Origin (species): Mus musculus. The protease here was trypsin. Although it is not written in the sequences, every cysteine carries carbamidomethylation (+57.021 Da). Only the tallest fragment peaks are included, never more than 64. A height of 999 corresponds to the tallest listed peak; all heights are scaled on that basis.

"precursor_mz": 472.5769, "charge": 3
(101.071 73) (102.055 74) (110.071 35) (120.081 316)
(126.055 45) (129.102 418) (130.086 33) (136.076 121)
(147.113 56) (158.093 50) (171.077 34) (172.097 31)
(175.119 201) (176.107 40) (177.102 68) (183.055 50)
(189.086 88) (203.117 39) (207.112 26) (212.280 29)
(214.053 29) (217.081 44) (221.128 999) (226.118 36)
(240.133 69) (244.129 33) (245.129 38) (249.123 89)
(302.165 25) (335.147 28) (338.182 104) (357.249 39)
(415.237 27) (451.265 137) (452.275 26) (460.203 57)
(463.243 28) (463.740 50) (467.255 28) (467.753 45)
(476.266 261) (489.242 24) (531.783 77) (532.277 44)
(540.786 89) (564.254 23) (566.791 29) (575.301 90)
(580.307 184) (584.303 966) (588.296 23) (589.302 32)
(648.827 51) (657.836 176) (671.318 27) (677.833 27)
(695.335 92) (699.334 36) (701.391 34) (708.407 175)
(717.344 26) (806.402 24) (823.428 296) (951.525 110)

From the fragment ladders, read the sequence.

A precursor at m/z 472.5769 with charge 3+ means a neutral mass of 1414.709 Da.

y series, read from the C-terminus, beginning at water plus a proton (19.018):
y1 175.119: +156.101 = R
y2 338.182: +163.063 = Y
y3 451.265: +113.083 = L/I
y4 580.307: +129.042 = E
y5 708.407: +128.100 = K
y6 823.428: +115.021 = D
y7 951.525: +128.097 = K
Going from the last y ion to the whole peptide (MH+): 464.19 = unidentified residues

So far the sequence reads (464.19 Da)KDKELYR, with masses in place of the unread parts. Leu and Ile weigh the same, so both are written L.

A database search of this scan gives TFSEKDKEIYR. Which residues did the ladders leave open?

- TFSE: calculated 464.191, observed 464.19
Whole peptide: calculated 1414.709 Da, measured 1414.709.

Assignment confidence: 99%
Labelled peaks: 175.119 (y1), 338.182 (y2), 451.265 (y3), 580.307 (y4), 708.407 (y5), 823.428 (y6), 951.525 (y7), 476.266 (y7²⁺), 540.786 (y8²⁺), 584.303 (y9²⁺), 657.836 (y10²⁺), 249.123 (b2), 158.093 (y1-NH3), 806.402 (y6-NH3), 467.753 (y7-NH3²⁺), 531.783 (y8-H2O²⁺), 532.277 (y8-NH3²⁺), 575.301 (y9-H2O²⁺), 648.827 (y10-H2O²⁺), 221.128 (a2), 189.086 (int SE-CO), 217.081 (int SE), 244.129 (int KD), 460.203 (int SEKD), 102.055 (imm E), 120.081 (imm F), 136.076 (imm Y)